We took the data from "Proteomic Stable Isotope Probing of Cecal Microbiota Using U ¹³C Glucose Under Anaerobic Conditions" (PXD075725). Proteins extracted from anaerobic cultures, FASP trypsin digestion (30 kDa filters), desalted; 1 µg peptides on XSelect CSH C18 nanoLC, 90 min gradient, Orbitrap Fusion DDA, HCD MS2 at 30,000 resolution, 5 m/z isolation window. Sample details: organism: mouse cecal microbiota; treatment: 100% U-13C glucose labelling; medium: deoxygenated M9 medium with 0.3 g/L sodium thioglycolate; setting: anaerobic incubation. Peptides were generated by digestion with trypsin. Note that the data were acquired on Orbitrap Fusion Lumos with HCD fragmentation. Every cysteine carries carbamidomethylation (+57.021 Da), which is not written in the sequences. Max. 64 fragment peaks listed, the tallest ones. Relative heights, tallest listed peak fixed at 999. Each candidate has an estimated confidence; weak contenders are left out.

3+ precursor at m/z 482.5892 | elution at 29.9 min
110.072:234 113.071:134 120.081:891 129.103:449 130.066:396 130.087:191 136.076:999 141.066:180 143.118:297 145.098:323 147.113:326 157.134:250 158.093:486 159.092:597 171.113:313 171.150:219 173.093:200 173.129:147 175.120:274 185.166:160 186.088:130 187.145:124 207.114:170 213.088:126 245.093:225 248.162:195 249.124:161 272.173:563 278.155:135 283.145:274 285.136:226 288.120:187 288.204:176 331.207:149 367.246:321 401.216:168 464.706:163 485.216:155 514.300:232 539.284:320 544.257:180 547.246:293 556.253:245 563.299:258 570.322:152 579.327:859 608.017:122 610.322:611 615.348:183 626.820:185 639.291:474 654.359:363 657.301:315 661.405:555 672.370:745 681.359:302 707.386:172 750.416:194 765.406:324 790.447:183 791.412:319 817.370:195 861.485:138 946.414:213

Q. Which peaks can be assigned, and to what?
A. 136.08 imm Y; 579.33 b5; 610.32 y5; 159.09 imm W; 129.10 y1-H2O; 147.11 y1; 765.41 b6; 367.25 b3; 539.28 y4; 681.36 y6; 175.12 b3-H2O 2+; 248.16 y2; 130.09 y1-NH3

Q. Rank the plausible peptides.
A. RPIPDWAAYQTK (secure)
Probably co-isolated: HFAEATIGTIEPR/3 at m/z 481.25, with 272.17 y2; 285.14 b2; 401.22 y3; 485.22 b4; 514.30 y4; 556.25 b5; 615.35 y5; 657.30 b6; 672.37 y6